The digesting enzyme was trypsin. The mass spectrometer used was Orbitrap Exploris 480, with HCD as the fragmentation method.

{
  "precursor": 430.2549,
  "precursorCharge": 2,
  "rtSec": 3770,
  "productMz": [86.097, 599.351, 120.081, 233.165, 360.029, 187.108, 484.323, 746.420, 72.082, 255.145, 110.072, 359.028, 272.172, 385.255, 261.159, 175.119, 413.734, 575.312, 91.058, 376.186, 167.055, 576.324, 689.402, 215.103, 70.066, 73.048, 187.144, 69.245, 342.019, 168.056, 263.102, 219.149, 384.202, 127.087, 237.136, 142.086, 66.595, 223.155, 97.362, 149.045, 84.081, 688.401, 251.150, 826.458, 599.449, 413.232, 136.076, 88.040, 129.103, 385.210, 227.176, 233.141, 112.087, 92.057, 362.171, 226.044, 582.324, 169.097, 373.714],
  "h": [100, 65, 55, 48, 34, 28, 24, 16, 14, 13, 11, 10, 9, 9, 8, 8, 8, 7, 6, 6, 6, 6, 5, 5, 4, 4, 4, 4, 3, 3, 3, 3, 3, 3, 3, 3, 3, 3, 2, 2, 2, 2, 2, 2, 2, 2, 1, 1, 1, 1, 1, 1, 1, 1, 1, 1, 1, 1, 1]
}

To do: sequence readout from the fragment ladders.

Charge 2+ and m/z 430.2549 put the neutral mass of the precursor at 858.495 Da.

y ladder, read from the C-terminal end, beginning with water plus a proton (19.018):
y1 175.119: +156.101 = R
y2 272.172: +97.053 = P
y3 385.255: +113.083 = L/I
y4 484.323: +99.068 = V
y5 599.351: +115.028 = D
y6 746.420: +147.069 = F
Subtract the last y ion from the whole peptide (MH+): 113.08 = L/I

b series read N-terminus first; origin at a proton (1.007):
b2 261.159: +260.152 = a gap consistent with F + L/I
b3 376.186: +115.027 = D

This spectrum was matched to LFDVLPR, which has a computed mass of 858.496 Da. The ladders do not distinguish L from I.

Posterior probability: 99%
Fragment ions: imm(P) (70.066), imm(V) (72.082), imm(L/I) (86.097), imm(D) (88.040), imm(R-NH3) (112.087), imm(F) (120.081), y1 (175.119), int DV-CO (187.108), int DV (215.103), a2 (233.165), y2-NH3 (255.145), b2 (261.159), int FD (263.102), y2 (272.172), int FDV (362.171), y6^2+ (373.714), b3 (376.186), y3 (385.255), y4 (484.323), y5-NH3 (582.324), y5 (599.351), y6 (746.420)